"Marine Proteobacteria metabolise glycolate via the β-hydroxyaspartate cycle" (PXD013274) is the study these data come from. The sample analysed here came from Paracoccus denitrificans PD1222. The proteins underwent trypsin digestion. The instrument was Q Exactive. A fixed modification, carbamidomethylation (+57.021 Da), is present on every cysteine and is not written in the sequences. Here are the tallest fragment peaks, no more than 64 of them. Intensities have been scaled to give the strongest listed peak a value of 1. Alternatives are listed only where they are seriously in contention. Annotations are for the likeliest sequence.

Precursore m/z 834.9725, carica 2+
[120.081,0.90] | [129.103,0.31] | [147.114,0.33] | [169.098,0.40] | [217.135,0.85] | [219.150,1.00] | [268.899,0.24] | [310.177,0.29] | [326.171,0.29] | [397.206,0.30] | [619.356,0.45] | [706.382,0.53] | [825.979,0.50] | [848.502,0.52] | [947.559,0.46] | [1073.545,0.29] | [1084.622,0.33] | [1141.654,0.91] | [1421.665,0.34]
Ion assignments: 619.356 -> y5, 848.502 -> y7, 947.559 -> y8, 1084.622 -> y9, 1141.654 -> y10, 326.171 -> b3-H2O, 397.206 -> b4-H2O, 825.979 -> prec-H2O^2, 120.081 -> imm. F
Proposed sequence: ETLALGHVTKPIFSR - 90%
Modified residues: none | Precursor error: -3.3 ppm | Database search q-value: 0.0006 | From protein: Glutathionylspermidine synthase (Pden_1247, A1B1F8) | Protein positions: 313-327 | Protein's organism: Paracoccus denitrificans | Neutral mass: 1667.930 Da